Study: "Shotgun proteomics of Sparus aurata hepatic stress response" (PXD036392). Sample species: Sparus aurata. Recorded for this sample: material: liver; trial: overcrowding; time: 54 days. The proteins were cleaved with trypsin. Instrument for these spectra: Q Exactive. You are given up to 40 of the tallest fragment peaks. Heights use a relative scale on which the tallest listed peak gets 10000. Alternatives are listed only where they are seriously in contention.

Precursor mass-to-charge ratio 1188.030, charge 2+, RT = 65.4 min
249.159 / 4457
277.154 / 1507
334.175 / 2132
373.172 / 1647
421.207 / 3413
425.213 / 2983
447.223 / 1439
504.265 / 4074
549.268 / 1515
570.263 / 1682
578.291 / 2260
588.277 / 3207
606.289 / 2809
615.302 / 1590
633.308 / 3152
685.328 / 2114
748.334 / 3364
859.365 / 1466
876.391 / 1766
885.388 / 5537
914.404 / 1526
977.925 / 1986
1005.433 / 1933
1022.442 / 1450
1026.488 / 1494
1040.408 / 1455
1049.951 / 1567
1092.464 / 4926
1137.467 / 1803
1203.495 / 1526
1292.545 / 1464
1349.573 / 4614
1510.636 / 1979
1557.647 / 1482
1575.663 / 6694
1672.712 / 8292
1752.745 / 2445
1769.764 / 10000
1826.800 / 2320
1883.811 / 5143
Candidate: LYGSAGGPPPEGAESEQDEKDEL
Reliability: near certain
Formula: C100H151N25O42
Calculated mass: 2374.0448 Da
Explained intensity: 88%
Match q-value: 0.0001
Protein match: Endoplasmic reticulum chaperone BIP (HSPA5, A0A671V0X6)
Protein's organism: Sparus aurata
Observed mass: 2374.045 Da
Residues whose order the peaks leave open: L1-Y2, P10-E11, A13-E14, K20-L23
Ion assignments:
- 504.265: y4
- 633.308: y5 +E
- 748.334: y6 +D
- 876.391: y7 +Q
- 1005.433: y8 +E
- 1092.464: y9 +S
- 1292.545: y11 +AE
- 1349.573: y12 +G
- 1575.663: y14 +PE
- 1672.712: y15 +P
- 1769.764: y16 +P
- 885.388: y16(2+)
- 1826.800: y17 +G
- 1883.811: y18 +G
- 977.925: y19(2+) +A
- 1049.951: y21(2+) +GS
- 277.154: b2 +LY
- 334.175: b3 +G
- 421.207: b4 +S
- 549.268: b6 +AG
- 606.289: b7 +G
- 1026.488: b11
- 615.302: y5-18
- 859.365: y7-17
- 1203.495: y10-18
- 1557.647: y14-18
- 1752.745: y16-17
- 588.277: b7-18
- 685.328: b8-18
- 249.159: a2
- 578.291: a7
- 373.172: internal DEK